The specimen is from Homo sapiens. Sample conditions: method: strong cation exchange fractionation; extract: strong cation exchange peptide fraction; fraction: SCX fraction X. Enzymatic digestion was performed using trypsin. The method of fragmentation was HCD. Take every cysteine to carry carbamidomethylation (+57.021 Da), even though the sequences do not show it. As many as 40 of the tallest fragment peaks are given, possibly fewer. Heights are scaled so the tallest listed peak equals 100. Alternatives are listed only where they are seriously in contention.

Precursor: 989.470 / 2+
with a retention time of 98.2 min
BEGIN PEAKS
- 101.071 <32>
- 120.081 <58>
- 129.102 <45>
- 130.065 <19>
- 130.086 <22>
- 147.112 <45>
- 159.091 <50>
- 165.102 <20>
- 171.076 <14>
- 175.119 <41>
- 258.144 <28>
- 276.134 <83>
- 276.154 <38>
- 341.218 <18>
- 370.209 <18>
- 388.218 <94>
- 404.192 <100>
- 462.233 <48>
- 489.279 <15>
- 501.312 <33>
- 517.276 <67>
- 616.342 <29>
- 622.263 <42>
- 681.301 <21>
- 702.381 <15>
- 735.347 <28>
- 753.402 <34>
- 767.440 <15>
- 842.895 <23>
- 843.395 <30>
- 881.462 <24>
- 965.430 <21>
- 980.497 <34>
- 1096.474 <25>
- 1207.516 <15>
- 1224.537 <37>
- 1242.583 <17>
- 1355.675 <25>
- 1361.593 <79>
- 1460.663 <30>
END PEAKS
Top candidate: FQQLVHQMTELCWEK isolated at M+1 (0.90)
Elemental formula: C88H133N23O25S2
Theoretical neutral mass: 1975.9284 Da
Cleavages seen: 12 of 14
Taxon: Homo sapiens
Residues the ladder does not order: F1-Q2, T9-E10
Fragment matches:
BEGIN PEAKS
- 101.071 <32> (imm Q)
- 120.081 <58> (imm F)
- 129.102 <45> (y1-H2O)
- 130.065 <19> (?)
- 130.086 <22> (y1-NH3)
- 147.112 <45> (y1)
- 159.091 <50> (imm W)
- 165.102 <20> (?)
- 171.076 <14> (?)
- 175.119 <41> (?)
- 258.144 <28> (y2-H2O)
- 276.134 <83> (b2)
- 276.154 <38> (y2)
- 341.218 <18> (int(QLV))
- 370.209 <18> (int(QQL))
- 388.218 <94> (?)
- 404.192 <100> (b3)
- 462.233 <48> (y3)
- 489.279 <15> (a4)
- 501.312 <33> (?)
- 517.276 <67> (b4)
- 616.342 <29> (b5)
- 622.263 <42> (y4)
- 681.301 <21> (y10^2+)
- 702.381 <15> (?)
- 735.347 <28> (y5)
- 753.402 <34> (b6)
- 767.440 <15> (?)
- 842.895 <23> (?)
- 843.395 <30> (?)
- 881.462 <24> (b7)
- 965.430 <21> (y7)
- 980.497 <34> (?)
- 1096.474 <25> (y8)
- 1207.516 <15> (y9-NH3)
- 1224.537 <37> (y9)
- 1242.583 <17> (b10)
- 1355.675 <25> (b11)
- 1361.593 <79> (y10)
- 1460.663 <30> (y11)
END PEAKS